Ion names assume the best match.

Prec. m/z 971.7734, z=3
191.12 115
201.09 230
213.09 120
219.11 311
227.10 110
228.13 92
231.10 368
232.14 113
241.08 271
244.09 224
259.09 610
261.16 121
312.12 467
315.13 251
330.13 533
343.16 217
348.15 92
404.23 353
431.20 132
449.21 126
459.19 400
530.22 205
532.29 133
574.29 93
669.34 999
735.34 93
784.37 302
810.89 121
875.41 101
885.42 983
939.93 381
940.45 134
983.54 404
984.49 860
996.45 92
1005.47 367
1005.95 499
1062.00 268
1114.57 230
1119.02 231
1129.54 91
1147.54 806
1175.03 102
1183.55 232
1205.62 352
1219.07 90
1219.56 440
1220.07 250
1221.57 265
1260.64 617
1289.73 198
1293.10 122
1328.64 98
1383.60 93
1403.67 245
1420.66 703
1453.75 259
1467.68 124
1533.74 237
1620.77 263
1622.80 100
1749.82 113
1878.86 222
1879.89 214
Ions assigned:
232.14  y2
404.23  y4
532.29  y5
669.34  y6
784.37  y7
885.42  y8
984.49  y9
1147.54  y10
574.29  y10^2
1260.64  y11
1420.66  y12
1533.74  y13
1620.77  y14
810.89  y14^2
1749.82  y15
875.41  y15^2
1878.86  y16
939.93  y16^2
1005.47  y17^2
1062.00  y18^2
1119.02  y19^2
1183.55  y20^2
1219.07  y21^2
259.09  b2
330.13  b3
1129.54  y10-H2O
996.45  y17-H2O^2
1175.03  y20-NH3^2
241.08  b2-H2O
312.12  b3-H2O
459.19  b4-H2O
530.22  b5-H2O
231.10  a2
191.12  int(AF-CO)
201.09  int(EA)
219.11  int(AF)
228.13  int(NL)
244.09  int(EN)
315.13  int(AEN)
348.15  int(EAF)
Best candidate: EEAFAENLMEESLC[Carbamidomethyl]LYVTDHQTAGR - 99%
Mods: carbamidomethylation on C14
Elemental formula: C123H189N33O45S2
Theoretical neutral mass: 2912.2957 Da
Error: +0.9 ppm
Intensity explained: 73%
Bonds covered: 21 of 24
Protein match: Biotin synthetase (B9G79_05500, A0A1Z3N6N3)
Position in protein: 42-66
Neutral mass: 2912.298 Da

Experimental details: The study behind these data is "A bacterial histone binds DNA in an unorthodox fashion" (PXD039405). Proteolysis was carried out with trypsin. For these spectra the fragmentation method was HCD.